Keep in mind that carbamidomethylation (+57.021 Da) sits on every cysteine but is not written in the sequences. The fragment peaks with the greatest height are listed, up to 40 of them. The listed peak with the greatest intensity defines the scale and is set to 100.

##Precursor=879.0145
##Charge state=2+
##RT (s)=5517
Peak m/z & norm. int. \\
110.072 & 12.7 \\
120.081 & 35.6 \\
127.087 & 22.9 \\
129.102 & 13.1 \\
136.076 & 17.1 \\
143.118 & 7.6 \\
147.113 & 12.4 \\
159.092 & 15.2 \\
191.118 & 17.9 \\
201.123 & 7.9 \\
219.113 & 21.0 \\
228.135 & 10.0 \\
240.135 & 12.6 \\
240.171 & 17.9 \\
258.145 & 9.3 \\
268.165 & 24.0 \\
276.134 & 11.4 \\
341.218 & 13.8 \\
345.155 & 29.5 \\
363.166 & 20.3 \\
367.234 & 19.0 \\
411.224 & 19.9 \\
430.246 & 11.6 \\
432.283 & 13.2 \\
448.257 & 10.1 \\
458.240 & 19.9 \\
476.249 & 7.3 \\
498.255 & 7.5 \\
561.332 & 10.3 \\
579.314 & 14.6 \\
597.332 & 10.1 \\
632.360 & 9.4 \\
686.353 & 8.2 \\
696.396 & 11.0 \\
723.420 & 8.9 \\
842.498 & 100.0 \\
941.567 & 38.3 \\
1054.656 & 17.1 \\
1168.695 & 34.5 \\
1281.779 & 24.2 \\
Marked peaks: y(1) +K = 147.113, y(4) +SVV = 432.283, y(6) +AE = 632.360, y(8) +PL = 842.498, y(9) +V = 941.567, y(10) +L = 1054.656, y(11) +N = 1168.695, y(12) +L = 1281.779, b(2) +AF = 219.113, b(3) +G = 276.134, b(4) +S = 363.166, b(5) +I = 476.249, y(1)-H2O = 129.102, b(4)-H2O = 345.155, b(5)-H2O = 458.240, b(7)-NH3 = 686.353, a(2) = 191.118, a(5) = 448.257, SI internal = 201.123, LN internal = 228.135, GSI-H2O internal = 240.135, GSI internal = 258.145, ILN internal = 341.218, PLAE internal = 411.224, PLAES internal = 498.255, imm F = 120.081
Likeliest peptide: AFGSILNLVPLAESVVK (prob. 99%)
Mods: none | Theoretical neutral mass: 1756.0135 Da | Error: +0.6 ppm | Residues whose order the peaks leave open: A1-F2, P10-L11, A12-E13, S14-V16

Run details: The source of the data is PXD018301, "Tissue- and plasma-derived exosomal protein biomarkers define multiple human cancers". Species listed for the study: Homo sapiens and Mus musculus. Sample details: strain: 4T1 (breast cancer cell line); material: exosomes from cell culture supernatant; extract: sequential ultracentrifugation, tryptic digest. Proteins were proteolysed with trypsin. These are HCD spectra.